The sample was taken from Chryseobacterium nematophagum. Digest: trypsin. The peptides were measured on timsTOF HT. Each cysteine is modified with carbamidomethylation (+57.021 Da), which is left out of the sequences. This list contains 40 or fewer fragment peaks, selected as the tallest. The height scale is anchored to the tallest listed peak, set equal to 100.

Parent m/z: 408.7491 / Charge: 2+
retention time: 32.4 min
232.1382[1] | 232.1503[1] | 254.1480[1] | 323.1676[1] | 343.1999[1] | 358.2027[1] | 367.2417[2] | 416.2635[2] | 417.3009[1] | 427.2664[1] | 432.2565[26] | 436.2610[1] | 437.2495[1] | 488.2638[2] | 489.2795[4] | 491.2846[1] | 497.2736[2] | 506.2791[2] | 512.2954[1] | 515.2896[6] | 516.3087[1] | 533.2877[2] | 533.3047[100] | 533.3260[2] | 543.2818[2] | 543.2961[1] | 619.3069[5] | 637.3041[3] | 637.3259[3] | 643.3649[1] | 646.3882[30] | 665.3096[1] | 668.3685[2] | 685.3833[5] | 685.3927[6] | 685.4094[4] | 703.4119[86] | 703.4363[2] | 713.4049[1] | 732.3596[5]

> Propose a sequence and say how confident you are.
LGITSLGR
Estimated probability: 99%
Also possible: none found

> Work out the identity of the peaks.
- 533.3047: y5
- 703.4119: y7
- 646.3882: y6
- 432.2565: y4
- 685.3927: y7-H2O
- 515.2896: y5-H2O
- 343.1999: y7-H2O(2+)
- 232.1382: y2